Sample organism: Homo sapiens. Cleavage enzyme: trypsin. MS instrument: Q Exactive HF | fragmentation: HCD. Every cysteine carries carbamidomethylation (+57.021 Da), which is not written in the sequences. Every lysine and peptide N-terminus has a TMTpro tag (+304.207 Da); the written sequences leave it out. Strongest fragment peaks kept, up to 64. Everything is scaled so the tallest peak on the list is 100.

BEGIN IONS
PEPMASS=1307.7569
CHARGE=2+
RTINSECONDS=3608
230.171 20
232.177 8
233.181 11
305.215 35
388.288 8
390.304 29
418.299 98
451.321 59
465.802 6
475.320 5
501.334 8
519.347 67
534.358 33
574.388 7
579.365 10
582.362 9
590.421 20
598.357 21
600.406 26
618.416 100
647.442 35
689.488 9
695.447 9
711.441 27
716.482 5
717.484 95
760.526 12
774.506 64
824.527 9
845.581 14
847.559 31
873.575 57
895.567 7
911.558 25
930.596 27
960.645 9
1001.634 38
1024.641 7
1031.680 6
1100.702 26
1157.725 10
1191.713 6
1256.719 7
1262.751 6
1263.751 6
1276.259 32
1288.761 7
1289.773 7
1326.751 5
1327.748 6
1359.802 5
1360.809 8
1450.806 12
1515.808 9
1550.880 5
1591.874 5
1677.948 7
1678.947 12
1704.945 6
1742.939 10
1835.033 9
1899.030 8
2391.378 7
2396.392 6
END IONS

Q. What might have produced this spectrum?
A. ITVVGVGAVGMACAISILM(ox)K [99%]

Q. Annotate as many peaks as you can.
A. 451.321 y1 | 598.357 y2 | 711.441 y3 | 824.527 y4 | 911.558 y5 | 1024.641 y6 | 1326.751 y9 | 418.299 b1 | 519.347 b2 | 618.416 b3 | 717.484 b4 | 774.506 b5 | 873.575 b6 | 930.596 b7 | 1001.634 b8 | 1100.702 b9 | 1157.725 b10 | 1288.761 b11 | 1359.802 b12 | 534.358 y2-CH4SO | 647.442 y3-CH4SO | 760.526 y4-CH4SO | 847.559 y5-CH4SO | 960.645 y6-CH4SO | 1031.680 y7-CH4SO | 1191.713 y8-CH4SO | 1262.751 y9-CH4SO | 1450.806 y11-CH4SO | 1677.948 y14-CH4SO | 501.334 b2-H2O | 600.406 b3-H2O | 390.304 a1 | 590.421 a3 | 689.488 a4 | 845.581 a6 | 305.215 intact tag | 1263.751 y9-CH4SO M+1 | 1289.773 b11 M+1 | 1327.748 y9 M+1 | 1360.809 b12 M+1 | 1678.947 y14-CH4SO M+1

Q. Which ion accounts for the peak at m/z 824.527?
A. The m/z 824.527 peak is y4, meaning the last 4 residues (ILMK), charge 1+.

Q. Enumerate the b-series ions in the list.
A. b1, b2, b3, b4, b5, b6, b7, b8, b9, b10, b11 and b12.

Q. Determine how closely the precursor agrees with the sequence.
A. Since the calculated m/z is 1307.7531, the error works out to +2.9 ppm.